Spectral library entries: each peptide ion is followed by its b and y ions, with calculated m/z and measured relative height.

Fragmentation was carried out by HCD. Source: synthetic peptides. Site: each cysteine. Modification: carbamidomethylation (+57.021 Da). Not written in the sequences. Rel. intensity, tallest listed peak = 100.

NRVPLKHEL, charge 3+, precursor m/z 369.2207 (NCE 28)
```text
[132.102,15] = y1
[136.079,2] = b2(2+)
[185.614,4] = b3(2+)
[234.140,4] = b4(2+)
[271.151,49] = b2
[368.721,11] = y6(2+)
[370.220,100] = b3
[398.203,30] = y3
[423.259,17] = b7(2+)
[487.780,25] = b8(2+)
[526.298,29] = y4
[580.357,9] = b5
[639.382,11] = y5
[708.452,30] = b6
[736.435,13] = y6
```

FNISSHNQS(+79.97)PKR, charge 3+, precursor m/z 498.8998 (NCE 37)
```text
[175.119,84] = y1
[200.637,6] = y3(2+)
[262.119,100] = b2
[284.136,5] = y4(2+)
[303.214,7] = y2
[400.267,87] = y3
[464.717,4] = b8(2+)
[473.716,23] = y7(2+)
[517.232,12] = y8(2+)
[560.748,15] = y9(2+)
[567.265,8] = y4
[809.367,12] = y6
[1033.458,5] = y8
```

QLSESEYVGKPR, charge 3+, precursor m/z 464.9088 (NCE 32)
```text
[175.119,6] = y1
[229.148,4] = y4(2+)
[242.150,3] = b2
[272.172,23] = y2
[278.682,8] = y5(2+)
[360.214,13] = y6(2+)
[400.267,6] = y3
[424.735,4] = y7(2+)
[457.288,100] = y4
[468.251,30] = y8(2+)
[532.772,8] = y9(2+)
[556.357,45] = y5
[576.288,26] = y10(2+)
[632.830,2] = y11(2+)
[719.420,26] = y6
[848.462,6] = y7
[935.495,12] = y8
```

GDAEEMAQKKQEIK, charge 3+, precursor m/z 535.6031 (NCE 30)
```text
[147.113,11] = y1
[173.056,24] = b2
[244.093,11] = b3
[373.135,2] = b4
[387.248,3] = y6(2+)
[486.795,13] = y8(2+)
[552.316,27] = y9(2+)
[616.837,64] = y10(2+)
[645.393,6] = y5
[681.358,71] = y11(2+)
[716.877,100] = y12(2+)
[773.488,6] = y6
[901.547,4] = y7
[972.584,6] = y8
[1103.624,2] = y9
[1232.667,1] = y10
```

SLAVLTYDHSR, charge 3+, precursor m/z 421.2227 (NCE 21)
```text
[201.123,33] = b2
[262.151,2] = y2
[272.160,10] = b3
[339.154,3] = y5(2+)
[371.229,2] = b4
[389.678,15] = y6(2+)
[399.210,5] = y3
[446.220,49] = y7(2+)
[495.754,23] = y8(2+)
[514.237,7] = y4
[531.272,100] = y9(2+)
[587.814,2] = y10(2+)
[677.300,14] = y5
[778.348,23] = y6
[891.432,15] = y7
```

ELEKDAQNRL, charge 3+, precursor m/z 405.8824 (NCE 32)
```text
[132.102,17] = y1
[243.134,5] = b2
[288.203,16] = y2
[402.246,100] = y3
[422.735,34] = y7(2+)
[487.257,16] = y8(2+)
[530.305,50] = y4
[601.342,49] = y5
[716.369,76] = y6
[844.464,7] = y7
```

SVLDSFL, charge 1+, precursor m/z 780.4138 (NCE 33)
```text
[132.102,2] = y1
[187.108,100] = b2
[279.170,41] = y2
[300.192,26] = b3
[366.202,9] = y3
[415.219,28] = b4
[481.229,5] = y4
[502.251,23] = b5
[594.313,6] = y5
[649.319,4] = b6
```

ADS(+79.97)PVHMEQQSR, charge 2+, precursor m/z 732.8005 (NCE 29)
```text
[175.119,4] = y1
[262.151,3] = y2
[354.070,5] = b3
[390.210,4] = y3
[458.209,37] = y7(2+)
[507.743,4] = y8(2+)
[518.268,9] = y4
[550.191,4] = b5
[556.269,100] = y9(2+)
[639.768,22] = y10(2+)
[647.311,13] = y5
[687.250,7] = b6
[778.351,33] = y6
[818.290,3] = b7
[915.410,48] = y7
[1014.479,4] = y8
[1111.531,13] = y9
```

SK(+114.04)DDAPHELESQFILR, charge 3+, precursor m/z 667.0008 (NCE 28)
```text
[175.119,9] = y1
[288.203,4] = y2
[330.177,12] = b2
[401.287,4] = y3
[433.194,12] = b7(2+)
[445.204,4] = b3
[497.715,21] = b8(2+)
[548.355,9] = y4
[554.257,9] = b9(2+)
[560.231,4] = b4
[618.778,8] = b10(2+)
[631.268,6] = b5
[636.341,15] = y10(2+)
[662.294,5] = b11(2+)
[676.414,4] = y5
[684.867,32] = y11(2+)
[720.386,17] = y12(2+)
[726.323,3] = b12(2+)
[763.446,23] = y6
[777.899,21] = y13(2+)
[799.858,5] = b13(2+)
[835.413,100] = y14(2+)
[892.489,25] = y7
[956.482,3] = y15(2+)
[1005.573,21] = y8
[1134.615,18] = y9
[1271.674,2] = y10
```